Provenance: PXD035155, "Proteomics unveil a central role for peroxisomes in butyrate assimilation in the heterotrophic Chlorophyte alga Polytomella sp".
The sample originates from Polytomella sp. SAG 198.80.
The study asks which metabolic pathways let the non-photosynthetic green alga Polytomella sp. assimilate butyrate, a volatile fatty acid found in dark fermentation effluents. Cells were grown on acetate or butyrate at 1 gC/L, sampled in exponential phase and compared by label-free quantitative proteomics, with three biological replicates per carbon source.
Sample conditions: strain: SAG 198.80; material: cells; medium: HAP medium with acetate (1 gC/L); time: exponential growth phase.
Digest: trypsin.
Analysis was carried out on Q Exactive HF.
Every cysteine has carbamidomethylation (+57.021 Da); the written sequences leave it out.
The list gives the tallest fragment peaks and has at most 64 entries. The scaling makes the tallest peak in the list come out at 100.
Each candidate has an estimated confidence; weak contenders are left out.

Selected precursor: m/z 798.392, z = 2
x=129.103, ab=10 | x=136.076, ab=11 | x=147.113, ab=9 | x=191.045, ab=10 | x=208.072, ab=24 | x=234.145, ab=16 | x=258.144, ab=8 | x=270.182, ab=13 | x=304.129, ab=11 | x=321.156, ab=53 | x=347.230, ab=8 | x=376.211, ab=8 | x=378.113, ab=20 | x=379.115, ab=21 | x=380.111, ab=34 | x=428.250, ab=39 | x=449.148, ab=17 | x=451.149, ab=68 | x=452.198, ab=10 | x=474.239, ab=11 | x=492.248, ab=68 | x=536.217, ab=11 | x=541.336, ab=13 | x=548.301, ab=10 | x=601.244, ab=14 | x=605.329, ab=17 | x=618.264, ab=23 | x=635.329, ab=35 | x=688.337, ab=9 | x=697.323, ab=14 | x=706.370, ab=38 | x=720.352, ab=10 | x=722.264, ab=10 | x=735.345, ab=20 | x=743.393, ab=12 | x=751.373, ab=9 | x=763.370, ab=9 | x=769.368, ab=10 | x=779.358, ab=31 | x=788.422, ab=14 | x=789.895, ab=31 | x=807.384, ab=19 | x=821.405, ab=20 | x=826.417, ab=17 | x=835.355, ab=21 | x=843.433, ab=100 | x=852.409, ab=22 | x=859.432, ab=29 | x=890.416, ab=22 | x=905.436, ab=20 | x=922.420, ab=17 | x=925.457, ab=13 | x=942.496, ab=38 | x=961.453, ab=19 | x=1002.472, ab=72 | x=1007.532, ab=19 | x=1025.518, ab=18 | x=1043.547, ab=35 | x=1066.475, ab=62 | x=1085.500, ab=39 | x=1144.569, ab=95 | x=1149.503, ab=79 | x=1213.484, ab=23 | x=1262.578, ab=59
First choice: VGIIM[Oxidation]GSDSDLPTM[Oxidation]K [99%]
Modified residues: oxidation on M5 and oxidation on M14
Elemental formula: C66H114N16O25S2
Intensity explained: 28%
Backbone bonds with an ion: 9 of 14
Residues whose order the peaks leave open: V1-I3, G6-S7, P12-M14
Fragment assignments: a2 129.10, y1 147.11, b3 270.18, y4-CH4SO 428.25, y4-H2O 474.24, y4 492.25, y5-CH4SO 541.34, y5 605.33, y6 720.35, y7-CH4SO 743.39, y7 807.38, y8 922.42, y10-CH4SO 1002.47, y10 1066.48, y11-CH4SO 1149.50, y11 1213.48